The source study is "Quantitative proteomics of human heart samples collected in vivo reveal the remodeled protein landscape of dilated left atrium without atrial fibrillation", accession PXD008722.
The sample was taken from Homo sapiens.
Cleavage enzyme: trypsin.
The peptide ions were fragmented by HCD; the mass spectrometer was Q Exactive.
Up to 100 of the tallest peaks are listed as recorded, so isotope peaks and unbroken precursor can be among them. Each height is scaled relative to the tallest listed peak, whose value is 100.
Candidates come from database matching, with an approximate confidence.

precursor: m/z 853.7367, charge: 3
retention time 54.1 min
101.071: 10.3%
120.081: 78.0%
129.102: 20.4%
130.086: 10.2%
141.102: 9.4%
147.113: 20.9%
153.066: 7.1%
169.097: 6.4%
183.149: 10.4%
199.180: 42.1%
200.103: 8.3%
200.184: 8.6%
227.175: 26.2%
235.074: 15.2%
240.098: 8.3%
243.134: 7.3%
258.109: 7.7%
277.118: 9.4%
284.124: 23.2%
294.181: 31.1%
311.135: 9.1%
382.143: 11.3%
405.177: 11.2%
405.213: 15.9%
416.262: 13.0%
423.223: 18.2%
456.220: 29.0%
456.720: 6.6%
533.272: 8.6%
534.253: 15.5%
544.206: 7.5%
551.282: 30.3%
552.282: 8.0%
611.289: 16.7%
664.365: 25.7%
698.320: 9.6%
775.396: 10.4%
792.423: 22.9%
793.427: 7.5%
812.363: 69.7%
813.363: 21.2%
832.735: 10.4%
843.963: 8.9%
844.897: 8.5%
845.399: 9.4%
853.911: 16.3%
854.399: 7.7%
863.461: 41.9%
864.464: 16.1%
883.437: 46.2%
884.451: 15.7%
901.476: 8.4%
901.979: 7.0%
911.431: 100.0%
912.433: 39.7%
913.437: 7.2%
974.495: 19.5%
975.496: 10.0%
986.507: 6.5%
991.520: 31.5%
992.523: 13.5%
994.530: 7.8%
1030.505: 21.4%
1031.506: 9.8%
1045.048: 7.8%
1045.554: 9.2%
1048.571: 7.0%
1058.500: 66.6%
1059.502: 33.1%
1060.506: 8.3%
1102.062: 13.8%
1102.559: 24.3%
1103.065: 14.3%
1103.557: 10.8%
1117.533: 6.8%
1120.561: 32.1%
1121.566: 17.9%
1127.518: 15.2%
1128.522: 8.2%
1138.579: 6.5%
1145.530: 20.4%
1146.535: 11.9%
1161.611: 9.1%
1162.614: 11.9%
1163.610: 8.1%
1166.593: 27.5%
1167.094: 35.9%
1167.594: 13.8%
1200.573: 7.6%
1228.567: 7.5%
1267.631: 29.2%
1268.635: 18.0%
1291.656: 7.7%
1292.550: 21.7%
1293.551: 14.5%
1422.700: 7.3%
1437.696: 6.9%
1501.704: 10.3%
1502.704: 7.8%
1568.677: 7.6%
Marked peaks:
- 147.113: y1
- 294.181: y2
- 423.223: y3
- 551.282: y4
- 664.365: y5
- 792.423: y6
- 863.461: y7
- 991.520: y8
- 1120.561: y9
- 1267.631: y10
- 1501.704: y12
- 311.135: b3
- 611.289: b6
- 698.320: b7
- 812.363: b8
- 911.431: b9
- 456.220: b9(2+)
- 1058.500: b10
- 1145.530: b11
- 1568.677: b14
- 129.102: y1-H2O
- 130.086: y1-NH3
- 405.213: y3-H2O
- 533.272: y4-H2O
- 534.253: y4-NH3
- 775.396: y6-NH3
- 974.495: y8-NH3
- 1102.559: y9-H2O
- 1437.696: y12-CH4SO
- 1127.518: b11-H2O
- 1228.567: b12-CH4SO
- 883.437: a9
- 1030.505: a10
- 1117.533: a11
- 200.103: AQ internal
- 235.074: SM(+15.99) internal
- 240.098: EQ-H2O internal
- 258.109: EQ internal
- 277.118: FE internal
- 382.143: FSM(+15.99) internal
- 405.177: FEQ internal
- 101.071: Imm-Q
- 120.081: Imm-F
- 456.720: b9(2+) isotope
- 552.282: y4 isotope
- 793.427: y6 isotope
- 813.363: b8 isotope
- 864.464: y7 isotope
- 912.433: b9 isotope
- 913.437: b9 2nd isotope
- 975.496: y8-NH3 isotope
- 992.523: y8 isotope
- 1031.506: a10 isotope
- 1059.502: b10 isotope
- 1060.506: b10 2nd isotope
- 1103.557: y9-H2O isotope
- 1121.566: y9 isotope
- 1128.522: b11-H2O isotope
- 1146.535: b11 isotope
- 1268.635: y10 isotope
- 1502.704: y12 isotope
Proposed peptide: (-17.03)-QAQRGSSNVFSM(+15.99)FEQAQIQEFK, probability 99%
PTMs: cyclisation to pyroglutamate on the N-terminus and oxidation on M12; Calculated monoisotopic mass: 2558.1860 Da; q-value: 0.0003; Source protein: Myosin regulatory light chain 2, atrial isoform (MYL7, Q01449); Taxon: Homo sapiens; Stretches of unproven order: Q1-Q3, R4-S6